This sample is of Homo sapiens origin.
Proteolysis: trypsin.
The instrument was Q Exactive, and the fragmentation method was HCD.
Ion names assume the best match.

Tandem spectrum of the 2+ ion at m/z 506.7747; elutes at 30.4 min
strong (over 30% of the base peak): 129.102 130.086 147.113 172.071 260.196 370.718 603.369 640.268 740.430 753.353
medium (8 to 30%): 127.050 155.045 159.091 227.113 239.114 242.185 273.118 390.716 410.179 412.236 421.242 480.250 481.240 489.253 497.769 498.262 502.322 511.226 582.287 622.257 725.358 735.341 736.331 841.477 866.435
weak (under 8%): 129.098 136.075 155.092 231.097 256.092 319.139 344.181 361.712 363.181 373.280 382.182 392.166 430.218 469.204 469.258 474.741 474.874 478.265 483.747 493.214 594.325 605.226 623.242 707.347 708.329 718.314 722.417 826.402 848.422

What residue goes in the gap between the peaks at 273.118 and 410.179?
For a gap of 137.061, the match is histidine (H), with residue mass 137.059.

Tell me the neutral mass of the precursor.
A neutral mass of 1011.535 Da follows from (m/z − 1.00728) × 2.

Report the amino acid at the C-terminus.
K, lysine.

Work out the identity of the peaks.
147.113 y1 +K | 260.196 y2 +L | 373.280 y3 +I | 502.322 y4 +E | 603.369 y5 +T | 740.430 y6 +H | 370.718 y6(2+) | 841.477 y7 +T | 421.242 y7(2+) | 478.265 y8(2+) +N | 172.071 b2 +GN | 273.118 b3 +T | 410.179 b4 +H | 511.226 b5 +T | 640.268 b6 +E | 753.353 b7 +I | 866.435 b8 +L | 129.102 y1-H2O | 130.086 y1-NH3 | 242.185 y2-H2O | 722.417 y6-H2O | 361.712 y6-H2O(2+) | 412.236 y7-H2O(2+) | 469.258 y8-H2O(2+) | 155.045 b2-NH3 | 256.092 b3-NH3 | 392.166 b4-H2O | 493.214 b5-H2O | 622.257 b6-H2O | 623.242 b6-NH3 | 735.341 b7-H2O | 736.331 b7-NH3 | 848.422 b8-H2O | 382.182 a4 | 725.358 a7 | 497.769 precursor-H2O(2+) | 498.262 precursor-NH3(2+) | 231.097 int TE | 239.114 int TH | 344.181 int TEI | 469.204 int THTE | 481.240 int HTEI

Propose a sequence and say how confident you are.
GNTHTEILK
Assignment confidence: almost certain

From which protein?
Alpha-1-antiproteinase (SERPINA1, P34955, Bos taurus), residues 92 to 100.

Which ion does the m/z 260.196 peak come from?
The identity of the m/z 260.196 peak is y2: the last 2 residues (LK), charge 1+.